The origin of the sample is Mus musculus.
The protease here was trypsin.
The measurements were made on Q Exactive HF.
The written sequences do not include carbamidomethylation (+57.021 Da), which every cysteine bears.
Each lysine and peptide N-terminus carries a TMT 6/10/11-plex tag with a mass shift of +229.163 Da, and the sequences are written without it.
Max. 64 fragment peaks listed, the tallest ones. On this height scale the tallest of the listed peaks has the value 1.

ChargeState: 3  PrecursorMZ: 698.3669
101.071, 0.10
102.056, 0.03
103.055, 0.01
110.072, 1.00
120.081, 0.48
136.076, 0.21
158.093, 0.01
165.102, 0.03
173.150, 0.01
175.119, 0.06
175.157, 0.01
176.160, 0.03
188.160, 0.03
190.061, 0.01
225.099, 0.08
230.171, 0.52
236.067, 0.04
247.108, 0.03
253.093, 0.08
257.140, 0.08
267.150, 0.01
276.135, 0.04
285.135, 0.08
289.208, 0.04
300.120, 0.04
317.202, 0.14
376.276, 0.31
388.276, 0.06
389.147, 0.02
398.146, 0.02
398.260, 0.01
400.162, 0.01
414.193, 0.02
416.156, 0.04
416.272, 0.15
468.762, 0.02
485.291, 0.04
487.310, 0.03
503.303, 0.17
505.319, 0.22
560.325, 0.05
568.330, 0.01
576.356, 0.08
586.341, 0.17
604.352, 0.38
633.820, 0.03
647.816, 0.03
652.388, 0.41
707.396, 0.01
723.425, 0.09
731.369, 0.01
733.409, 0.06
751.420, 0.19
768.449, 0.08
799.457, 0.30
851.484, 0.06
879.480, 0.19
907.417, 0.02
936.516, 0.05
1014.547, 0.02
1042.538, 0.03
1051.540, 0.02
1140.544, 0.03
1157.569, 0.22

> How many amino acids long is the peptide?
Length: 13 residues.

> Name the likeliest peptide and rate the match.
#1 SVSTFQYDHFFEK	99%

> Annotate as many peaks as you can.
imm. Q at 101.071 | imm. E at 102.056 | imm. H at 110.072 | imm. F at 120.081 | imm. Y at 136.076 | internal DH-CO at 225.099 | cleaved tag at 230.171 | internal DH at 253.093 | internal HF-CO at 257.140 | internal FQ at 276.135 | internal HF at 285.135 | a1 at 289.208 | b1 at 317.202 | y1 at 376.276 | a2 at 388.276 | b2-H2O at 398.260 | internal DHF at 400.162 | internal YDH at 416.156 | b2 at 416.272 | y5 2+ at 468.762 | b3-H2O at 485.291 | y2-H2O at 487.310 | b3 at 503.303 | y2 at 505.319 | a4 at 576.356 | b4-H2O at 586.341 | b4 at 604.352 | b9 2+ at 647.816 | y3 at 652.388 | a5 at 723.425 | b5-H2O at 733.409 | b5 at 751.420 | y4 at 799.457 | a6 at 851.484 | b6 at 879.480 | y5 at 936.516 | a7 at 1014.547 | b7 at 1042.538 | y6 at 1051.540 | b8-NH3 at 1140.544 | b8 at 1157.569

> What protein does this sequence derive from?
5-aminolevulinate synthase, non-specific, mitochondrial (Alas1, Q8VC19), residues 195 to 207.

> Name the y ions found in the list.
y1, y2, y3, y4, y5 and y6.

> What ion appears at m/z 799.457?
m/z 799.457 is due to y4, that is, the last 4 residues (FFEK), charge 1+.